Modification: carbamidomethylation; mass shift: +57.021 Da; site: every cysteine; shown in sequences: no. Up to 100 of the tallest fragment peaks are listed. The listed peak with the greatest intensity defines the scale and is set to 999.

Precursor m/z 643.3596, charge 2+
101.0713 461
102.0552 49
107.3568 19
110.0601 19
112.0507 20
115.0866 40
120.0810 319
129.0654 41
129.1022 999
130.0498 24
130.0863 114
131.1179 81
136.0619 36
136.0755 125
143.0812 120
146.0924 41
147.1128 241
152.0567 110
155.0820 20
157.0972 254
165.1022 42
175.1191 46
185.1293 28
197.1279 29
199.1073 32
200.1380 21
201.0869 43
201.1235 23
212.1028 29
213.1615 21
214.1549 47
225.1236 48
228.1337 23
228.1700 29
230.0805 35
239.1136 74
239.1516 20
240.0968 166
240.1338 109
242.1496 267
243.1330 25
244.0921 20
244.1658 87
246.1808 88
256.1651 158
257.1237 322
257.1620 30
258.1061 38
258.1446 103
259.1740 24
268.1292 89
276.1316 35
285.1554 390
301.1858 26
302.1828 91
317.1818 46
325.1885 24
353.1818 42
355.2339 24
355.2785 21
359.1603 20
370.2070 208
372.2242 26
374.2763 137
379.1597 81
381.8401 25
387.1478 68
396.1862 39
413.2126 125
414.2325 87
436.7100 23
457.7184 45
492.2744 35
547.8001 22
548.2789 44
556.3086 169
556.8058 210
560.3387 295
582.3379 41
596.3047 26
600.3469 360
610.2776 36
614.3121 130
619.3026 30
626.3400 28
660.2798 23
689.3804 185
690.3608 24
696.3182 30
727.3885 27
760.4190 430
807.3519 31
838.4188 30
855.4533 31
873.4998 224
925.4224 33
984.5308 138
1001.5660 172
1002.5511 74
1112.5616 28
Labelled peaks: 147.1128 is y1 +K, 246.1808 is y2 +V, 374.2763 is y3 +K, 560.3387 is y5 +GE, 689.3804 is y6 +E, 760.4190 is y7 +A, 873.4998 is y8 +I, 1001.5660 is y9 +Q, 157.0972 is b1 +[Carbamyl]-I, 285.1554 is b2 +Q, 413.2126 is b3 +Q, 130.0863 is y1-NH3, 228.1700 is y2-H2O, 984.5308 is y9-NH3, 492.2744 is y9-H2O^2, 556.3086 is y10-H2O^2, 556.8058 is y10-NH3^2, 268.1292 is b2-NH3, 396.1862 is b3-NH3, 129.1022 is a1, 257.1620 is a2, 185.1293 is IA internal, 201.0869 is AE internal, 214.1549 is QI-CO internal, 240.0968 is AEG-H2O internal, 240.1338 is EK-H2O internal, 242.1496 is QI internal, 257.1237 is QQ internal, 258.1061 is AEG internal, 258.1446 is EK internal, 370.2070 is QQI internal, 387.1478 is AEGE internal, 414.2325 is GEKV internal, 101.0713 is immonium Q, 102.0552 is immonium E
First choice: [Carbamyl]-IQQIAEGEKVK
How sure: 99%
Modifications: carbamylation on the N-terminus; Calculated mass: 1284.7038 Da; Mass error: +0.7 ppm; Share of listed intensity explained: 66%; Observed mass: 1284.705 Da

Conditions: Source species: Homo sapiens. Recorded for this sample: material: lung tissue; clinical group: adjacent non-tumor lung; method: label-free LC-MS/MS, Q Exactive, basic reversed-phase fractionation; fraction: bRPLC fraction 05. Enzymatic digestion was performed using trypsin. Fragmentation | HCD.